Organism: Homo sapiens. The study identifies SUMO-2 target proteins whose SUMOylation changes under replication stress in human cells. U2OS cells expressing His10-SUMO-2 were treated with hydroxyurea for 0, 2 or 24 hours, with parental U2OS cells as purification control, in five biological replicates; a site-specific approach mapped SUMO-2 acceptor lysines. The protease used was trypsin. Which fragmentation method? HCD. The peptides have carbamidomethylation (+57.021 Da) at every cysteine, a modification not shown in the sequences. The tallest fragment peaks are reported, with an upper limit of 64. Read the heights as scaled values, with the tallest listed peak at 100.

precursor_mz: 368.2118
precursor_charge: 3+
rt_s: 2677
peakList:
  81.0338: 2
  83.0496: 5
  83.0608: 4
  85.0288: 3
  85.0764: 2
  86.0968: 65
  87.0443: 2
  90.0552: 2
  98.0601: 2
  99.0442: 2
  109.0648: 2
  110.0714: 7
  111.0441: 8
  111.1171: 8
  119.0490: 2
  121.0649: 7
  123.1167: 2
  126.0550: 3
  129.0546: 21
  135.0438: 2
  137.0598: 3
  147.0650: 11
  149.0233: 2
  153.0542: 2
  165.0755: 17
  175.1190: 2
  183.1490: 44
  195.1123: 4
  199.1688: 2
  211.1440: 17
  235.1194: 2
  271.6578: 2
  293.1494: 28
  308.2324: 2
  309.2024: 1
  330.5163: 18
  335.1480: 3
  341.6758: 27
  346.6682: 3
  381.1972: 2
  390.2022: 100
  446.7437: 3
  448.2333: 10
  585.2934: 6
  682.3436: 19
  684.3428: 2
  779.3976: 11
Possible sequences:
* IPLPPHLCR, secure, 99%
Mods: only the fixed ones
Calculated monoisotopic mass: 1101.6117 Da
Share of listed intensity explained: 74%
Cleavages seen: 8 of 8
Protein: Prickle planar cell polarity protein 3 (PRICKLE3, O43900)
Species: Homo sapiens
Observed mass: 1101.614 Da
Residues the ladder does not order: none
Annotated peaks: immonium L/I 86.0968; immonium H 110.0714; y(1) 175.1190; a(2) 183.1490; int PP 195.1123; b(2) 211.1440; int PH 235.1194; y(4)^2 293.1494; y(8)^3 330.5163; y(2) 335.1480; y(5)^2 341.6758; y(6)^2 390.2022; y(7)^2 446.7437; y(3) 448.2333; y(4) 585.2934; y(5) 682.3436; y(6) 779.3976